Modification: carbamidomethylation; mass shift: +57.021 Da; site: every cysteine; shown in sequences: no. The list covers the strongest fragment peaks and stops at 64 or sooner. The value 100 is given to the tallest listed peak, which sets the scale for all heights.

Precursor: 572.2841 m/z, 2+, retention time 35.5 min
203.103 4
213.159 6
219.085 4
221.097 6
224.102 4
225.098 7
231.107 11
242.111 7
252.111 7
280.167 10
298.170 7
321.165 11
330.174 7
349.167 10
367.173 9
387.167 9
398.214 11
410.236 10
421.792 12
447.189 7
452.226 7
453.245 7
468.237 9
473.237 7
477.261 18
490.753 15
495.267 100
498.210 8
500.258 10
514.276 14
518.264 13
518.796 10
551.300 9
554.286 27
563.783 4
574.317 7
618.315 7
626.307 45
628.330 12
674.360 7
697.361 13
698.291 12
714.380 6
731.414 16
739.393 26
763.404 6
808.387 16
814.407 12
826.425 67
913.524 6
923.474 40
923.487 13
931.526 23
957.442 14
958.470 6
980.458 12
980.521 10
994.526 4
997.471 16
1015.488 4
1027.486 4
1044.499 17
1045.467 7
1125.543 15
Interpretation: YGPSLMPGGHK (99%)
Chemical formula: C51H78N14O14S
Precursor error: -0.5 ppm
Matched intensity: 40%
Bond coverage: 7 of 10
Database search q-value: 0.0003
Organism: Oncorhynchus mykiss
Observed mass: 1142.554 Da
Labelled peaks: 398.214 = y4; 495.267 = y5; 626.307 = y6; 739.393 = y7; 826.425 = y8; 923.474 = y9; 490.753 = y10(2+); 518.264 = b5; 387.167 = b4-H2O; 224.102 = int(GPS-H2O); 242.111 = int(GPS); 252.111 = int(GGH)

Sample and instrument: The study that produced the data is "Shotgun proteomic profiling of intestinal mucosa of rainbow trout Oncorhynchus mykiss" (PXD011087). This one is from Oncorhynchus mykiss. Recorded for this sample: material: posterior intestinal mucosa; treatment: mock exposure (sterile tryptic soya broth); time: 3 days post exposure; extract: FASP tryptic digest. Digest: trypsin. The instrument used was TripleTOF 5600.